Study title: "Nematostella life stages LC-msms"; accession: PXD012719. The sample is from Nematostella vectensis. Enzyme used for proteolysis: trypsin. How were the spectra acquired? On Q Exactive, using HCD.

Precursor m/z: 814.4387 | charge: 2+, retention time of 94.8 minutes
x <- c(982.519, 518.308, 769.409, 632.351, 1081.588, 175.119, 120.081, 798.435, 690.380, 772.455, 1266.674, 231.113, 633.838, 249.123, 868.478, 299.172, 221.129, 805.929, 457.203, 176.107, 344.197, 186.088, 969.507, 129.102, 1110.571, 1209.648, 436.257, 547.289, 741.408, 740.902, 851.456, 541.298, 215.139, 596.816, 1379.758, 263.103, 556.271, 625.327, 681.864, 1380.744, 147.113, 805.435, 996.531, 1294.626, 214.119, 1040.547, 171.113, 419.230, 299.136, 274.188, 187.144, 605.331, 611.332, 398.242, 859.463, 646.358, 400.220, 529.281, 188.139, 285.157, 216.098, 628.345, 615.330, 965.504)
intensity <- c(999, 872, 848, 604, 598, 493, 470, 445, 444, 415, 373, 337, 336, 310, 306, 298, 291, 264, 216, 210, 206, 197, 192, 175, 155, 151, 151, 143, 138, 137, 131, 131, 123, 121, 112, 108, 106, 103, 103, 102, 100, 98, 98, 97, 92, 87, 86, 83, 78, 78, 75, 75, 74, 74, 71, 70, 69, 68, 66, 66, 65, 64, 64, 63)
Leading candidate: FTLGQVNVHNPFVR
Est. probability: 99%
Not ruled out: none
Cleavages seen: 12 of 13
From protein: Vitellogenin (NEMVEDRAFT_v1g205229, A7S177)
Location: 965-978
Species: Nematostella vectensis
Observed mass: 1626.863 Da
Cleavage: one end was not made by the enzyme
Peaks accounted for:
ion	m/z
Imm-F	120.081
int(LG)	171.113
y1	175.119
int(GQ)	186.088
int(TL-CO)	187.144
int(VN)	214.119
int(TL)	215.139
a2	221.129
b2-H2O	231.113
b2	249.123
y2	274.188
int(GQV)	285.157
int(LGQ)	299.172
b3-H2O	344.197
int(LGQV)	398.242
int(TLGQ)	400.220
b4	419.230
y4	518.308
b5-H2O	529.281
y9++	541.298
b5	547.289
y10-NH3++	596.816
y10++	605.331
y5-NH3	615.330
y11-NH3++	625.327
b6-H2O	628.345
y5	632.351
y11++	633.838
b6	646.358
y12-NH3++	681.864
y12++	690.380
y13++	740.902
y13++ isotope	741.408
y6	769.409
parent-H2O++	805.435
parent-NH3++	805.929
y7-NH3	851.456
b8	859.463
y7	868.478
y8-NH3	965.504
y8	982.519
b9	996.531
y9	1081.588
b10	1110.571
y10	1209.648
y11	1266.674
y12	1379.758